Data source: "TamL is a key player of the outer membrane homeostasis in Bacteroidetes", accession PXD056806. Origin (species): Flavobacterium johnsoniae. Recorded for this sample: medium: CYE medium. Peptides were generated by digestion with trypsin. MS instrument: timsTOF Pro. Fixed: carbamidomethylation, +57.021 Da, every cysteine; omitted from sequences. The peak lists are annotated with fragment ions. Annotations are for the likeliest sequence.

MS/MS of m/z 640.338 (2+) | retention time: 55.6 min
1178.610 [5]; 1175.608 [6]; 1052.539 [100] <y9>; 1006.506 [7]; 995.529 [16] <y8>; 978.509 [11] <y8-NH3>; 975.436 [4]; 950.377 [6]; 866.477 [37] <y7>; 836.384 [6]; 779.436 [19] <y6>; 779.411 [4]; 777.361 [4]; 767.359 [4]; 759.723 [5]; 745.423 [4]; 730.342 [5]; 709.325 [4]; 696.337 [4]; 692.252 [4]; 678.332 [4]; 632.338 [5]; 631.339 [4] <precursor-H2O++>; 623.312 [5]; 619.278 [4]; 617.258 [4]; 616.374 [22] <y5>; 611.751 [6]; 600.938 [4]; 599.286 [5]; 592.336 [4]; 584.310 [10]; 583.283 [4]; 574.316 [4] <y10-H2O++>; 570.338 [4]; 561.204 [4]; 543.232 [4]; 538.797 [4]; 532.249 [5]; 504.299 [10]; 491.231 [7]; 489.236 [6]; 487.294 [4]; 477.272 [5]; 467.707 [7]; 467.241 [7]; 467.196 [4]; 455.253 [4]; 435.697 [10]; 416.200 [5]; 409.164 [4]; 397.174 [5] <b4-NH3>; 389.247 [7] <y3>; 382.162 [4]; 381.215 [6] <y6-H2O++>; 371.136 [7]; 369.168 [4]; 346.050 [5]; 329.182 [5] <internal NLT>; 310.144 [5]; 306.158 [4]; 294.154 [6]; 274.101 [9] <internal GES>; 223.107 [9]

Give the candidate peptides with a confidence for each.
NLGESYINLTR
Conf.: very strong, 99%

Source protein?
TonB-linked outer membrane protein, SusC/RagA family (SAMN05444388_11739, A0A1M5VFT2), residues 413 to 423.